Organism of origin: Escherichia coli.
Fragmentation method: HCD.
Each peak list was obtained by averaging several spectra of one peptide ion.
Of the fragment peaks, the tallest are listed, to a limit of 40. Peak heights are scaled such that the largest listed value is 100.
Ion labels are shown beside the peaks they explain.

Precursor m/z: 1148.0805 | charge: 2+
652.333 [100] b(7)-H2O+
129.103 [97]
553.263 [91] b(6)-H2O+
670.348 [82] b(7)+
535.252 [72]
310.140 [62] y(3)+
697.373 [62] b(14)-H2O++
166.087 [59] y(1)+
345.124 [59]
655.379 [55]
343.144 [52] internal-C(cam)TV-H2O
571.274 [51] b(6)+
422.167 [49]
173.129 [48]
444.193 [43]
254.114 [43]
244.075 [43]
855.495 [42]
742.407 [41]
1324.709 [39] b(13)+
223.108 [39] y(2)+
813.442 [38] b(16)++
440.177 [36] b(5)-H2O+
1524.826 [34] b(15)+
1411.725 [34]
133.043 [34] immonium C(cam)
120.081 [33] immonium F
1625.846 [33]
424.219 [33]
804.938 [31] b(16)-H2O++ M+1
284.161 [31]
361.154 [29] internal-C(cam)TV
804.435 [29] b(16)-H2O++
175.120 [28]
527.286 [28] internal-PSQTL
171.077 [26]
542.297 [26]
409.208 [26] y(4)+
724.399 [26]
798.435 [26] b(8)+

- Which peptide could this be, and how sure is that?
  ESGPSLVKPSQTLSLTC(cam)TVSGF
Est. probability: 99%

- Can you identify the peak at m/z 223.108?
  The peak at m/z 223.108 is the ion y(2)+, which here means the last 2 residues (GF), charge 1+.

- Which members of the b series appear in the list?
  b6, b7, b8, b13, b15 and b16.

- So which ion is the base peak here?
  The peak at m/z 652.333 is b(7)-H2O+: the first 7 residues (ESGPSLV), charge 1+ after loss of water.